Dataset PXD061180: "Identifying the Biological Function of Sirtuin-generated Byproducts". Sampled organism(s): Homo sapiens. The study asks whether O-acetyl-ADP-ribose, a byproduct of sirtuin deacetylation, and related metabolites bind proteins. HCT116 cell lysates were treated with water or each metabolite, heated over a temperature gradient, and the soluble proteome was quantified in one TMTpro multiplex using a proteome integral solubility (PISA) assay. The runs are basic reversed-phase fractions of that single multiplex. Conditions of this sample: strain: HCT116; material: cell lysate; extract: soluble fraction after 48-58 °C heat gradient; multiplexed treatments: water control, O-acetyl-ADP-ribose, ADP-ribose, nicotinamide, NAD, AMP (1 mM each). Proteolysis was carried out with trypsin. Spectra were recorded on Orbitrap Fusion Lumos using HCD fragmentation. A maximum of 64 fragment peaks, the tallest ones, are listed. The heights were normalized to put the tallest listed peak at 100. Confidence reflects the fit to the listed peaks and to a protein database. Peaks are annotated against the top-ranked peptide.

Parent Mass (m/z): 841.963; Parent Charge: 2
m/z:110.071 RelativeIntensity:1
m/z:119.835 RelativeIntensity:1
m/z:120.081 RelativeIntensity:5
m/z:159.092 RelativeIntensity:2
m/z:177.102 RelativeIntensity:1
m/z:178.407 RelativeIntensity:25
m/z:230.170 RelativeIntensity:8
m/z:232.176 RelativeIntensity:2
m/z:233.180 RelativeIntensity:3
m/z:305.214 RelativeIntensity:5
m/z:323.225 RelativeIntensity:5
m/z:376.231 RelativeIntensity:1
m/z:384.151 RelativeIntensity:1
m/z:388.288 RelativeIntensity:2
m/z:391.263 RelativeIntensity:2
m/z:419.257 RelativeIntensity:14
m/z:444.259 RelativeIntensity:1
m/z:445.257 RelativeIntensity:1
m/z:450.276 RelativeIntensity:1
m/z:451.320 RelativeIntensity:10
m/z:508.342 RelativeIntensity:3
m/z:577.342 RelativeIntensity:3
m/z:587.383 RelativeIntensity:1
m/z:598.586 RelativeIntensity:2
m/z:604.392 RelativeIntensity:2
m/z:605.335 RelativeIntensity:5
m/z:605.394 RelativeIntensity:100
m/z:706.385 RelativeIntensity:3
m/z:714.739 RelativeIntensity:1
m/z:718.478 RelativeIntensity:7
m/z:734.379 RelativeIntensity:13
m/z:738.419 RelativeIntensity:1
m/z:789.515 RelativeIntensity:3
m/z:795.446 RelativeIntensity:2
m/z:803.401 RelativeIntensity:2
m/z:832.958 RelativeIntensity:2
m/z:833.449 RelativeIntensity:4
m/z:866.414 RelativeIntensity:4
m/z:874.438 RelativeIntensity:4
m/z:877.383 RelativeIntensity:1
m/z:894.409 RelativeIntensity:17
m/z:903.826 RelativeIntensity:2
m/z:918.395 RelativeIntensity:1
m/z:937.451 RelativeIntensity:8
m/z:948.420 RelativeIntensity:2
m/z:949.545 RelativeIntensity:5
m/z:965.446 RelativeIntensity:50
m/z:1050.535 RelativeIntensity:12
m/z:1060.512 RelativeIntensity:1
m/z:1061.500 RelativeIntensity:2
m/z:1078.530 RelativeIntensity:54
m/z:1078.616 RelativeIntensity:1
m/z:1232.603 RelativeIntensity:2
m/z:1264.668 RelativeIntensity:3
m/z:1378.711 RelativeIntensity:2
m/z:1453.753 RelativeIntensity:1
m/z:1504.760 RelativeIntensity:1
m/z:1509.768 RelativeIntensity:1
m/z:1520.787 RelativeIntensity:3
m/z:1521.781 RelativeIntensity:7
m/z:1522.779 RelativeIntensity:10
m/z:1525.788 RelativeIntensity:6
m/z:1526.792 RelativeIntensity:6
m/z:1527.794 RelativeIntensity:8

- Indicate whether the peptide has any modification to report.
  Yes, namely a TMTpro tag on the N-terminus, carbamidomethylation on C4 and a TMTpro tag on K9.

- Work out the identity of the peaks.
  y3 at 605.394, b6 at 1078.530, b5 at 965.446, b4 at 894.409, b1 at 419.257, b3 at 734.379, a6 at 1050.535, y1 at 451.320, a5 at 937.451, y4 at 718.478, b2 at 605.335, y6 at 949.545, whole tag at 305.214, a4 at 866.414, precursor-NH3^2 at 833.449, a2 at 577.342, y2 at 508.342, y5 at 789.515, a3 at 706.385, y8 at 1264.668, b5-NH3 at 948.420, b6-NH3 at 1061.500, Imm-W at 159.092, b8 at 1232.603, precursor-H2O^2 at 832.958, a1 at 391.263, y3-H2O at 587.383, b4-NH3 at 877.383, b6-H2O at 1060.512

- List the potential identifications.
  [TMTpro]-NWEC[Carbamidomethyl]AIPGK[TMTpro]
Confidence: confident, 99%

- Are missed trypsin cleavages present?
  No site was missed.

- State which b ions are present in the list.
  b1, b2, b3, b4, b5, b6 and b8.

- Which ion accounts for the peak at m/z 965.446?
  m/z 965.446 is b5: the first 5 residues (NWECA), charge 1+.